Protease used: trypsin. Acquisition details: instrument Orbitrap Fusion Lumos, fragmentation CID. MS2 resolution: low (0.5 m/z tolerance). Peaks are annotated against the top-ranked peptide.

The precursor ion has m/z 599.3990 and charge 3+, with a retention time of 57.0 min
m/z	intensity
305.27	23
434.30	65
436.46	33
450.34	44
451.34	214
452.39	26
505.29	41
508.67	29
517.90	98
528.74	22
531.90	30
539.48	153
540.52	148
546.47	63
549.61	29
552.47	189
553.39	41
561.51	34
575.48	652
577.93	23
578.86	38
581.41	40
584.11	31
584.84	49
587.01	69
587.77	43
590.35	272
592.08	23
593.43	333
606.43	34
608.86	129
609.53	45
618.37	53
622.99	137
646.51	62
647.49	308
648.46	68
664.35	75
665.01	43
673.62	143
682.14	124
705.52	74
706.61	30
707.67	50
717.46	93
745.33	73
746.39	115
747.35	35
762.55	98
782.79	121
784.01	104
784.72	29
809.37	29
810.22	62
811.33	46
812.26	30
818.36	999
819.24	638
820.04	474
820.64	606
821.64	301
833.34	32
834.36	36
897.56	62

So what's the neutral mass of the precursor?
From (m/z − 1.00728) × 3 we get 1795.175 Da.

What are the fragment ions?
y1 +K(+304.21) at 451.34; y3 +PV at 647.49; y6 2+ +LVK(+304.21) at 646.51; y7 2+ +A at 682.14; b2 +(+304.21)-EA at 505.29; b3 +L at 618.37; b4 +V at 717.46; b5 2+ +K(+304.21) at 575.48; b7 2+ +PV at 673.62; a3 or y5 2+ at 590.35; precursor-H2O 3+ at 593.43; y1 isotope at 452.39; y3 isotope at 648.46

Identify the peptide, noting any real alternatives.
(+304.21)-EALVK(+304.21)PVK(+304.21)
Confidence: 99%

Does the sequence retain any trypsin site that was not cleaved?
No missed sites.

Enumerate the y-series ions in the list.
y1, y3, y6 and y7.

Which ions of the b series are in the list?
b2, b3, b4, b5 and b7.